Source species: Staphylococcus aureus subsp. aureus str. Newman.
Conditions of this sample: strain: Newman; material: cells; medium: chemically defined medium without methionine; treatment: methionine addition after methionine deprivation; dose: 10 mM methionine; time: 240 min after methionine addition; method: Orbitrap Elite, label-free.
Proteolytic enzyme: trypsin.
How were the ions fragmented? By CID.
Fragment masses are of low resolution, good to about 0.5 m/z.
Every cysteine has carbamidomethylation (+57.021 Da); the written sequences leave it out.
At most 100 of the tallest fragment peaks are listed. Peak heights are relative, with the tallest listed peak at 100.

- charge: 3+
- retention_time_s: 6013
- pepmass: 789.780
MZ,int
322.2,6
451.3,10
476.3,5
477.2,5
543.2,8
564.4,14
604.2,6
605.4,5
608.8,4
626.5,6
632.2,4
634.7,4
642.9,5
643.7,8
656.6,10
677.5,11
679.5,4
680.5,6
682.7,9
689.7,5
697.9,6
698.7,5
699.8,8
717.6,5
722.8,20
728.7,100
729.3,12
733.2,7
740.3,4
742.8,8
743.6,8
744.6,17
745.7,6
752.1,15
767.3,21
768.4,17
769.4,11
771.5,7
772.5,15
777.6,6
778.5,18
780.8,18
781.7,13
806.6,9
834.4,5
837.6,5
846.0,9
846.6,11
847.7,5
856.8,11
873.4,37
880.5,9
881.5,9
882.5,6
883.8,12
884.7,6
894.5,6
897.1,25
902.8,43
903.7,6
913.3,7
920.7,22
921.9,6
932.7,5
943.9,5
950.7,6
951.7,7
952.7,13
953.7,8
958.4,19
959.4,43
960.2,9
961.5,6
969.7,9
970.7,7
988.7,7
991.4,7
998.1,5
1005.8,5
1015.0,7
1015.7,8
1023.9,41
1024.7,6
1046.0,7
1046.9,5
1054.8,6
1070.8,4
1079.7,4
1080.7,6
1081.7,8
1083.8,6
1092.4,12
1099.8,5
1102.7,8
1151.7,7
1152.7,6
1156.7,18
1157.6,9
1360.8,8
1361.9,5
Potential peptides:
1. IAHEILEYNKGTDNLILLGIK, 99%
Molecular formula: C108H179N27O32
Calculated monoisotopic mass: 2366.3209 Da
Backbone bonds with an ion: 12 of 20
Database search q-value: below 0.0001
Source protein: Bifunctional protein PyrR (pyrR, A6QG99)
Protein's organism: Staphylococcus aureus
Order not fixed by the main ion series: I1-A2, Y8-N9, T12-D13, N14-L15, I16-G19, I20-K21
Ion assignments: b3 at 322.2; b4 at 451.3; b5 at 564.4; y12^2+ at 642.9; y6 at 656.6; b6 at 677.5; y19^3+ at 728.7; y14-18^2+ at 772.5; a7 at 778.5; b7 at 806.6; y15^2+ at 846.0; b15^2+ at 856.8; y8 at 883.8; y8 13C at 884.7; y16^2+ at 902.8; y17^2+ at 959.4; b17^2+ or b8 at 969.7; y18^2+ at 1023.9; b19^2+ at 1054.8; y19^2+ at 1092.4; y10 at 1099.8; y11 at 1156.7; y11 13C at 1157.6